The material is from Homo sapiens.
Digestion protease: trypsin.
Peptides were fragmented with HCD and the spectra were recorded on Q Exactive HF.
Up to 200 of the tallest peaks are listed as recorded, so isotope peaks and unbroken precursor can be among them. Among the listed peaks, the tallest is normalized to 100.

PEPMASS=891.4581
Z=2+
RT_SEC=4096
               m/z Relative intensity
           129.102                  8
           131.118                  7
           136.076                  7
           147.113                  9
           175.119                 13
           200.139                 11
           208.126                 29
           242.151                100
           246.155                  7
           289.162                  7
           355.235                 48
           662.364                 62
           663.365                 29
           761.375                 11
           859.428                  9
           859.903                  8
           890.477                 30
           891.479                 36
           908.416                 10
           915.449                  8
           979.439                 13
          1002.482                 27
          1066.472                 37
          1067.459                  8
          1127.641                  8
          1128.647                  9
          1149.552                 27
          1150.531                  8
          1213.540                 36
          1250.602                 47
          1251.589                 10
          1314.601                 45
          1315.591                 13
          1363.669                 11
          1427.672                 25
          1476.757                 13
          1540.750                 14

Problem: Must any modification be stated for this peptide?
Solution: Yes, it carries oxidation on M9 and carbamidomethylation on C10.

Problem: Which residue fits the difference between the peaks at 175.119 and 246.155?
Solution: The gap amounts to 71.036; the matching residue is alanine (A) at residue mass 71.037.

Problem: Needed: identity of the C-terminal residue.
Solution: R, that is, arginine.

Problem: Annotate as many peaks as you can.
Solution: b2 242.15; b3 355.24; y11 1314.60; y9 1066.47; y10 1213.54; y10-CH4SO 1149.55; y9-CH4SO 1002.48; y12 1427.67; y13 1540.75; y1 175.12; y13-CH4SO 1476.76; y8 979.44; y12-CH4SO 1363.67; y6 761.38; y7 908.42; y8-CH4SO 915.45; y2 246.16

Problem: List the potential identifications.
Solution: LQLLTFSAM[+15.9949]C[+57.0215]QNLAR
How sure: 99%

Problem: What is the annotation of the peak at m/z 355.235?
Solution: m/z 355.235 is labelled b3, which refers to the first 3 residues (LQL), charge 1+.

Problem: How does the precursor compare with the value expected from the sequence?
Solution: The theoretical m/z is 891.4555, which gives an error of +2.9 ppm.

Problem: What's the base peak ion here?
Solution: That's b2 at m/z 242.151, in other words the first 2 residues (LQ), charge 1+.

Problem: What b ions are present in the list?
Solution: b2 and b3.